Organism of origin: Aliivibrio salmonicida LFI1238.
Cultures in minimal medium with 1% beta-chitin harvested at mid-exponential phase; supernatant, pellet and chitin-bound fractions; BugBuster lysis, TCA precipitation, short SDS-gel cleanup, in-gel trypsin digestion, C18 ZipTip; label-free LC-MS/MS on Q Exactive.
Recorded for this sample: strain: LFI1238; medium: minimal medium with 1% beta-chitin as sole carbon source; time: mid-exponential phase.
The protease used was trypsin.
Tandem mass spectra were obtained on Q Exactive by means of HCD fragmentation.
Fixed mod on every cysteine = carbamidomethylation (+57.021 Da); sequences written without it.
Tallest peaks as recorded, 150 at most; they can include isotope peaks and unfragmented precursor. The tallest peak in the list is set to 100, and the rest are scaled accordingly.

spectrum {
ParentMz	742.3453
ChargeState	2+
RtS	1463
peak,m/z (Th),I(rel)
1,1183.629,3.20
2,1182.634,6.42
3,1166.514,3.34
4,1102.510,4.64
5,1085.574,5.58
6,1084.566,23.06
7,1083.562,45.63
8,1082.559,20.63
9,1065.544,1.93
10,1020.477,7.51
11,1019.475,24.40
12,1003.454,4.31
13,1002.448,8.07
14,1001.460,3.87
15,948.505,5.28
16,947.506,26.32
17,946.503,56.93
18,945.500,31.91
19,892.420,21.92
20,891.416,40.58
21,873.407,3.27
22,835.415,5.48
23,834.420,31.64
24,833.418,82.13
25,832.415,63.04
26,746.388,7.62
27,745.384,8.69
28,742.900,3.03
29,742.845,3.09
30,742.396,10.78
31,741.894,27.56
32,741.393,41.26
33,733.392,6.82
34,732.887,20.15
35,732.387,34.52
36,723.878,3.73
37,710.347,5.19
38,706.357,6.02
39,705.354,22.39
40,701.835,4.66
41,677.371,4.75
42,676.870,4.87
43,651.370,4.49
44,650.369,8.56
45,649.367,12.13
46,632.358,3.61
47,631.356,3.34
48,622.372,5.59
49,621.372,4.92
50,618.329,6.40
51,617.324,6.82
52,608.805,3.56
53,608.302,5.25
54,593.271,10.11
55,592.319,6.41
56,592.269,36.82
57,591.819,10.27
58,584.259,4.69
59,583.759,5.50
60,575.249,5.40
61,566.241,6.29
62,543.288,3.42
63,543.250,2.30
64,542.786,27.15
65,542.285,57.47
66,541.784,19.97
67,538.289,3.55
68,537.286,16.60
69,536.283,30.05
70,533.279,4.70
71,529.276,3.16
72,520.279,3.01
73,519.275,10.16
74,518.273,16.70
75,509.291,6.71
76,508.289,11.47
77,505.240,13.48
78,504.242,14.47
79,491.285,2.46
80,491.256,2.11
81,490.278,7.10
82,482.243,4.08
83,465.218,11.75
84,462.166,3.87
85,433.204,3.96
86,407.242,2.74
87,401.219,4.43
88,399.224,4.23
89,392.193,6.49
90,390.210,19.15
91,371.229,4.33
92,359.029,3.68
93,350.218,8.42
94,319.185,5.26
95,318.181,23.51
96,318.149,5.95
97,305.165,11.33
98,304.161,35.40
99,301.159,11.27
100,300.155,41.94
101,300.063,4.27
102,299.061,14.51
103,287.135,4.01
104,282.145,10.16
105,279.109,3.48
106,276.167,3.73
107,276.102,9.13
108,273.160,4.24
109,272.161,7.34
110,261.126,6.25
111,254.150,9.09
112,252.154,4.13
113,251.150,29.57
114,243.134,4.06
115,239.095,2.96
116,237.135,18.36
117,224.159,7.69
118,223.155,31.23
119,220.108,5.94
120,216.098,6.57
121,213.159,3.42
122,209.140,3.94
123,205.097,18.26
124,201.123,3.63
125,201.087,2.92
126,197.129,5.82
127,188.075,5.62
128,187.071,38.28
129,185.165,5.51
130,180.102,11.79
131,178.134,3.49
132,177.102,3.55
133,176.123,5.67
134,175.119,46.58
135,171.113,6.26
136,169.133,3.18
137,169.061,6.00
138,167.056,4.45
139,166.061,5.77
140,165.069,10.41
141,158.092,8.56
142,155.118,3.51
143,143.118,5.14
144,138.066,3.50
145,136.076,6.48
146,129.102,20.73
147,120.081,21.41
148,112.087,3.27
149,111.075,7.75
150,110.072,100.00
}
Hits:
  FGLM[Oxidation]QGEISDNTR	confident
Formula: C61H98N18O23S | Precursor error: -0.8 ppm | Bond coverage: 9 of 12 | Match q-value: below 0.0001 | Protein match: Chemotaxis protein CheW (cheW, B6EJB3) | Residues: 77-89 | Taxon: Aliivibrio salmonicida | Residues the ladder does not order: F1-G2, G6-E7, S9-D10
Ion assignments:
175.119  y(1)
891.416  y(8)
592.269  y(5)
1019.475  y(9)
318.181  b(3)
705.354  y(6)
892.420  y(8) iso1
120.081  imm. F
390.210  y(3)
205.097  b(2)
465.218  b(4)
593.271  y(5) iso1
158.092  y(1)-NH3
1002.448  y(9)-NH3
1020.477  y(9) iso1
706.357  y(6) iso1
318.149  int. GLM[Oxidation]
176.123  y(1) iso1
583.759  y(10)^2+
319.185  b(3) iso1
710.347  parent-CH4SO^2+
584.259  y(10)^2+ iso1
1102.510  y(10)-CH4SO
401.219  b(4)-CH4SO
1003.454  y(9)-NH3 iso1
462.166  int. M[Oxidation]QGE
1001.460  y(9)-H2O
276.167  y(2)
177.102  a(2)
1166.514  y(10)
873.407  y(8)-H2O
112.087  imm. R-NH3
529.276  b(5)-CH4SO
Probable co-eluting peptide: EGLVHISQIAEER [z=2] - b(2) 187.071, b(3) 300.155, y(2) 304.161, b(4) 399.224, y(3) 433.204, y(4) 504.242, b(5) 536.283, y(5) 617.324, b(6) 649.367, y(6) 745.384, y(7) 832.415, y(8) 945.500, y(9) 1082.559